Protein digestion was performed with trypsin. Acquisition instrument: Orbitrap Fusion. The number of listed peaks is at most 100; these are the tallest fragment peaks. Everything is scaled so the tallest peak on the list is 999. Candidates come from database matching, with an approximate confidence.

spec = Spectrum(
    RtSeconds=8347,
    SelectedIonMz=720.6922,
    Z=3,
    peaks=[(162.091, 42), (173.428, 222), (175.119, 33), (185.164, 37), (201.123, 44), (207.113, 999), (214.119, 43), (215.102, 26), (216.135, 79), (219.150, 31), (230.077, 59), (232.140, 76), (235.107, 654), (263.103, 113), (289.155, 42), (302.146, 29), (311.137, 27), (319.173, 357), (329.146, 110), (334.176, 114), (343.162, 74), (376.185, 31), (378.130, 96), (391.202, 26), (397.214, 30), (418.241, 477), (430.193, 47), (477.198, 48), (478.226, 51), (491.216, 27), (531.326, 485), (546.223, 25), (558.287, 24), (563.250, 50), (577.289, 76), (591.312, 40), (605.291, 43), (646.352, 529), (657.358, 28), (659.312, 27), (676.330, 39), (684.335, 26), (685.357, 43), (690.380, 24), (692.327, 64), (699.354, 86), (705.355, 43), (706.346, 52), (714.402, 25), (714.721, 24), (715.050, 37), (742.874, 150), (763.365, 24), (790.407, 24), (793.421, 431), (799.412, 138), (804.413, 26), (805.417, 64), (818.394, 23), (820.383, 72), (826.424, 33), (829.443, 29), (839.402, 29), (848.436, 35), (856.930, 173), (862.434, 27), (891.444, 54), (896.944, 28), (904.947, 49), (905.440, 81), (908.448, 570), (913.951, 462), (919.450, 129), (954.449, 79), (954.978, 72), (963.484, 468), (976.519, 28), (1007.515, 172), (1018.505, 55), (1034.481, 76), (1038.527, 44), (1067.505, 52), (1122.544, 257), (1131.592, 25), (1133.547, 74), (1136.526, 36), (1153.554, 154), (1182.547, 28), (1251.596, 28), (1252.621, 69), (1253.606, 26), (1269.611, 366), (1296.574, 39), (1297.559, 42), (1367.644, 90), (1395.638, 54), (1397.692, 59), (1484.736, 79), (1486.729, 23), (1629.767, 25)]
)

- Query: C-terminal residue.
  Arginine, i.e. R.

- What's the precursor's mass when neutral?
  2159.055 Da [(m/z − 1.00728) × 3].

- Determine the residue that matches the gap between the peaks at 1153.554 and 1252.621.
  The two peaks differ by 99.067; this matches valine (V), residue mass 99.068.

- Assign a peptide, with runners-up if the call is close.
  SFVNDLSKFDVDFDLVSGR, probability 0.99

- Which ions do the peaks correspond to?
  * 175.119 = y1
* 201.123 = int(LS)
* 207.113 = a2
* 214.119 = int(VN)
* 215.102 = int(DV)
* 216.135 = int(SK)
* 230.077 = int(ND)
* 232.140 = y2
* 235.107 = b2
* 263.103 = int(FD)
* 302.146 = y3-NH3
* 319.173 = y3
* 329.146 = int(VND)
* 334.176 = b3
* 343.162 = int(NDL)
* 376.185 = int(FDL)
* 378.130 = int(DFD)
* 397.214 = y7^2
* 418.241 = y4
* 430.193 = int(NDLS)
* 477.198 = int(FDVD)
* 478.226 = int(SKFD)
* 491.216 = int(DFDL)
* 531.326 = y5
* 546.223 = b5-NH3
* 563.250 = b5
* 646.352 = y6
* 676.330 = b6
* 684.335 = b12^2
* 699.354 = y12^2
* 742.874 = y13^2
* 763.365 = b7
* 790.407 = y14-H2O^2
* 793.421 = y7
* 799.412 = y14^2
* 856.930 = y15^2
* 904.947 = y16-H2O^2
* 905.440 = y16-NH3^2
* 908.448 = y8
* 913.951 = y16^2
* 954.978 = y17-NH3^2
* 963.484 = y17^2
* 1007.515 = y9
* 1038.527 = b9
* 1122.544 = y10
* 1136.526 = b10-NH3
* 1153.554 = b10
* 1251.596 = y11-H2O
* 1252.621 = b11
* 1269.611 = y11
* 1367.644 = b12
* 1484.736 = y13